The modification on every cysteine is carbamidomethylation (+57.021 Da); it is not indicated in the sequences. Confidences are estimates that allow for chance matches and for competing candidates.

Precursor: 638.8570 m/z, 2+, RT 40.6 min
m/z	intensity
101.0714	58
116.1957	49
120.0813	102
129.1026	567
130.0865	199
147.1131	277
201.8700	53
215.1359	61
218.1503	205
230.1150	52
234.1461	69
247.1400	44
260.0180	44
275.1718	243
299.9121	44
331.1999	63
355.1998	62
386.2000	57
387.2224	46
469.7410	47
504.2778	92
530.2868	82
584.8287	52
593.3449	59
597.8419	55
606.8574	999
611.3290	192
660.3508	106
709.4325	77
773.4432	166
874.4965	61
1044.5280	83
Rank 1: M[+15.9949]RVTGVITQGAK 99%
Modifications: oxidation on M1
Calculated mass: 1275.6969 Da
Mass error: +2.0 ppm
Explained intensity: 73%
Bond coverage: 5 of 11
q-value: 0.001
Peak assignments:
- y1, 147.1131
- y2, 218.1503
- y3, 275.1718
- y5, 504.2778
- b6, 660.3508
- b7, 773.4432
- b7^2, 387.2224
- b10^2, 530.2868
- y1-18, 129.1026
- y1-17, 130.0865
- y4-17, 386.2000
- b7-64, 709.4325
- prec-64^2, 606.8574
- Imm-Q, 101.0714

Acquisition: Organisms in this study: Homo sapiens and Mus musculus. The study profiles the proteome of exosomes and exomeres from cancer cell lines, tissue explants, plasma and other bodily fluids to find pan-exosome markers and cancer-specific exosomal protein biomarkers. Recorded for this sample: material: exosomes from cell culture supernatant; extract: sequential ultracentrifugation, tryptic digest. Protease: trypsin. How were the ions fragmented? By HCD.